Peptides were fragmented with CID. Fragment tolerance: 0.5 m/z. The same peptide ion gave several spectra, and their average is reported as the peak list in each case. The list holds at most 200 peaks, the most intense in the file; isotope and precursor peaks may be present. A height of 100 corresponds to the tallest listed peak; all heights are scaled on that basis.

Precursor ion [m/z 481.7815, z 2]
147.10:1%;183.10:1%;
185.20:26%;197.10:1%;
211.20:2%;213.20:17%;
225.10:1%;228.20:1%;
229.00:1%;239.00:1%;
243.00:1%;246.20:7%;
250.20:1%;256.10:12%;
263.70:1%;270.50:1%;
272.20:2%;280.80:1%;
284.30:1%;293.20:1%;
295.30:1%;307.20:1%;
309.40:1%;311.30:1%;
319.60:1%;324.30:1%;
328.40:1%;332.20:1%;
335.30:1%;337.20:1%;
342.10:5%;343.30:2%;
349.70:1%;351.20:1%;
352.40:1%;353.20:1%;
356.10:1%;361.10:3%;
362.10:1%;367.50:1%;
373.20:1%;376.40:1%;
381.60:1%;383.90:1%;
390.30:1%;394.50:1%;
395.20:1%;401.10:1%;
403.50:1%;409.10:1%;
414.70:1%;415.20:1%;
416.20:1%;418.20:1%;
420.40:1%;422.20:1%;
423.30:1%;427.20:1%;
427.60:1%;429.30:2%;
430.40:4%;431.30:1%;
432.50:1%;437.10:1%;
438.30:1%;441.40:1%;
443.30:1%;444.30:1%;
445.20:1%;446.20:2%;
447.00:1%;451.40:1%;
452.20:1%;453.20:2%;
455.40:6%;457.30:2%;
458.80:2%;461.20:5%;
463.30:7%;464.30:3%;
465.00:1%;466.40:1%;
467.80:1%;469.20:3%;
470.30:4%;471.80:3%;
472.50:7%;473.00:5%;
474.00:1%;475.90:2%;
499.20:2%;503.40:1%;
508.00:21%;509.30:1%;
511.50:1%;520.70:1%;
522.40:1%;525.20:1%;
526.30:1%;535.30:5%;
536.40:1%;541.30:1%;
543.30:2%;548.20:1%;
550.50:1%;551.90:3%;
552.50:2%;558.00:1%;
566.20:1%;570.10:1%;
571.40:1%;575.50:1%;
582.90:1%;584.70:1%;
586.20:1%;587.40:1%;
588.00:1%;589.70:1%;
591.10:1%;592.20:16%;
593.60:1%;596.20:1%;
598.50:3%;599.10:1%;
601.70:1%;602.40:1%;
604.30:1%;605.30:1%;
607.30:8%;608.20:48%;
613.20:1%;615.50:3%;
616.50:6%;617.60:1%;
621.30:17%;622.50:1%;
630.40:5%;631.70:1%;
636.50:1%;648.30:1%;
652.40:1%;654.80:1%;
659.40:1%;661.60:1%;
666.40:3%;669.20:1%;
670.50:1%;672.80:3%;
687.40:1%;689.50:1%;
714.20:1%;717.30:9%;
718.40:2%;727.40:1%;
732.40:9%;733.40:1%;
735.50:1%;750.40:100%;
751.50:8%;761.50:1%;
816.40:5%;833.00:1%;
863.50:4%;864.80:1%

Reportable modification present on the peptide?
No modifications to list.

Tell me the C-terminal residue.
K (lysine).

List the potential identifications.
VLELFDVK
Chance of being right: 99%

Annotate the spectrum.
246.20 is y2; 361.10 is y3; 508.00 is y4; 621.30 is y5; 750.40 is y6; 863.50 is y7; 213.20 is b2; 342.10 is b3; 455.40 is b4; 717.30 is b6; 816.40 is b7; 732.40 is y6-H2O; 185.20 is a2; 362.10 is y3 iso1; 718.40 is b6 iso1; 733.40 is y6-H2O iso1; 751.50 is y6 iso1